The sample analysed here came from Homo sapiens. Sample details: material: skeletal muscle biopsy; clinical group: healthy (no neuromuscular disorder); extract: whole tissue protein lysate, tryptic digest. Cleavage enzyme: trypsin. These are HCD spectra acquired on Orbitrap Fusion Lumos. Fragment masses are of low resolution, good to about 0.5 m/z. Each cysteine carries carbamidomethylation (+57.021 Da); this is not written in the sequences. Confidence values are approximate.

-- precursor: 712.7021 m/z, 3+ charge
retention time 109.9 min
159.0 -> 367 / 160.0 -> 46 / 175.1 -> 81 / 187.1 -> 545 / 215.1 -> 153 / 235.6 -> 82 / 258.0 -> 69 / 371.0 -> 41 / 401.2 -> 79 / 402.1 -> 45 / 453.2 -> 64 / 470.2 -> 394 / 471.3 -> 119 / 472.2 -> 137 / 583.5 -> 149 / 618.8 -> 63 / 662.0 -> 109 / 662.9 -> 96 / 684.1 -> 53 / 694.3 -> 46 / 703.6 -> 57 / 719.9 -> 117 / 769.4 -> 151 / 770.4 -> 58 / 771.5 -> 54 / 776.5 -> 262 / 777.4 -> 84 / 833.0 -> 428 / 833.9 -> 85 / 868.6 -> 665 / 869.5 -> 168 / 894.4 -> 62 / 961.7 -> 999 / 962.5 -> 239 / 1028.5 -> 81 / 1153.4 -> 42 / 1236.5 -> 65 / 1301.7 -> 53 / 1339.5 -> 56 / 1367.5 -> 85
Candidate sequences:
  TLWAILDGTDQMWLPVVR + a sodium ion in place of a proton (+21.982 Da) (site open)	probable
Peak identities: 961.7 = y16++, 868.6 = y15++, 187.1 = a2+, 833.0 = y14++, 470.2 = y4+, 159.0 = imm W, 776.5 = y13++, 215.1 = b2+, 769.4 = y6+, 583.5 = y9++ or y5+, 472.2 = b4+, 471.3 = y4+ isotope, 719.9 = y12++, 662.0 = y11++, 1367.5 = b12+, 235.6 = y4++, 1028.5 = y8+, 175.1 = y1+, 401.2 = b3+, 1236.5 = b11+, 453.2 = y4-NH3+, 618.8 = b11++, 770.4 = y6+ isotope